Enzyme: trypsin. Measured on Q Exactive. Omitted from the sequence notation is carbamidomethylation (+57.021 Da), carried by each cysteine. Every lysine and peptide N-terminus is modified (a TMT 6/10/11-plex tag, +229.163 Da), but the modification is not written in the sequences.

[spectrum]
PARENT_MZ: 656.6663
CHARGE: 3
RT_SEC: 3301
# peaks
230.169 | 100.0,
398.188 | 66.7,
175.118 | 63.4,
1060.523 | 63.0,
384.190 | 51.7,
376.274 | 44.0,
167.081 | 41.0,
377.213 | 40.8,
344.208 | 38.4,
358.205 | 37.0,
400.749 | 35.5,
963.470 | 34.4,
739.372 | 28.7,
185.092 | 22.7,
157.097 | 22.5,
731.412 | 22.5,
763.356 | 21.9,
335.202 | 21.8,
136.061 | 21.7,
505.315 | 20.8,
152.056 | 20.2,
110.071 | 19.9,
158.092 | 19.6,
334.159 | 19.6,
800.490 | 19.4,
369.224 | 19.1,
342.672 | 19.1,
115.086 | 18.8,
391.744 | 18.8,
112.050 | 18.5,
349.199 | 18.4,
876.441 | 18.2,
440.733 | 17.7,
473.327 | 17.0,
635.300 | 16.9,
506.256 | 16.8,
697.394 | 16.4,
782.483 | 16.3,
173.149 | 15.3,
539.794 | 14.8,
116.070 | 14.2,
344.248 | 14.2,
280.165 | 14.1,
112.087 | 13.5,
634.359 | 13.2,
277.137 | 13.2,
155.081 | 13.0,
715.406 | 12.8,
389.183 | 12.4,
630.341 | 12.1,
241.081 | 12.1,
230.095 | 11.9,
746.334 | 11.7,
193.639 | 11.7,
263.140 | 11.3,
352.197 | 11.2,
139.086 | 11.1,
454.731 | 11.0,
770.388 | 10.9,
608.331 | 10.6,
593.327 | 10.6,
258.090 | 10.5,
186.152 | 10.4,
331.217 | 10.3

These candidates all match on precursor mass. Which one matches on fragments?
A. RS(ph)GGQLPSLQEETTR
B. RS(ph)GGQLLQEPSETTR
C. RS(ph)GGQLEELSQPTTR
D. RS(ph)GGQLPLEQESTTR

The answer is A.

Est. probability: 0.99
Ions assigned:
112.087 → imm R-17
158.092 → y1-17
175.118 → y1
193.639 → b1^2
230.169 → whole tag
277.137 → b2^2
334.159 → b4^2
349.199 → b5-98^2
377.213 → y3
389.183 → b5-18^2
398.188 → b5^2
454.731 → b6^2
506.256 → y4
635.300 → y5
697.394 → b5-98
746.334 → y6-17
763.356 → y6
876.441 → y7
963.470 → y8
1060.523 → y9